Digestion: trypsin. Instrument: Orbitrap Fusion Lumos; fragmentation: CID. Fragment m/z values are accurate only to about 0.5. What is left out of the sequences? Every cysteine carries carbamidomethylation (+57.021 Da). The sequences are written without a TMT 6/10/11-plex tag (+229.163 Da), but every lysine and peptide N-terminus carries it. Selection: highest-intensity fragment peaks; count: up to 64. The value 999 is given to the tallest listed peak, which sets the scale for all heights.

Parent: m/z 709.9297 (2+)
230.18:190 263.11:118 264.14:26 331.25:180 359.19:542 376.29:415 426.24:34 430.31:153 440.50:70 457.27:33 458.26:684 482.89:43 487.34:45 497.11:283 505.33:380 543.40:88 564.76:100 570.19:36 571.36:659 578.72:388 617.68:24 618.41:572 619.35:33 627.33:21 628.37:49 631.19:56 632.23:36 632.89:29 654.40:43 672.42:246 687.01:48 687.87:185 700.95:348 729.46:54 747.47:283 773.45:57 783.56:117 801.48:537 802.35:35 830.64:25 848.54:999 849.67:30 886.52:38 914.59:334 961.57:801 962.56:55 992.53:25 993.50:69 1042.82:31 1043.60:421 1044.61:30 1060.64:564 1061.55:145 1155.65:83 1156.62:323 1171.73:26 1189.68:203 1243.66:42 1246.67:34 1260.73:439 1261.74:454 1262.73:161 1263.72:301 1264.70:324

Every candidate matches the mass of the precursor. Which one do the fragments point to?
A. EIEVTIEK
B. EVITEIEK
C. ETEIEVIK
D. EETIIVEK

The peptide is EVITEIEK (B).

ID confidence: 95%
Assigned peaks: 331.25 a1+, 359.19 b1+, 376.29 y1+, 430.31 a2+, 458.26 b2+, 487.34 y2-H2O+, 505.33 y2+, 543.40 a3+, 571.36 b3+, 618.41 y3+, 619.35 y3+ iso1, 654.40 b4-H2O+, 672.42 b4+, 700.95 precursor-H2O++, 729.46 y4-H2O+, 747.47 y4+, 773.45 a5+, 783.56 b5-H2O+, 801.48 b5+, 802.35 b5+ iso1, 830.64 y5-H2O+, 848.54 y5+, 849.67 y5+ iso1, 886.52 a6+, 914.59 b6+, 961.57 y6+, 962.56 y6+ iso1, 1043.60 b7+, 1044.61 b7+ iso1, 1060.64 y7+, 1061.55 y7+ iso1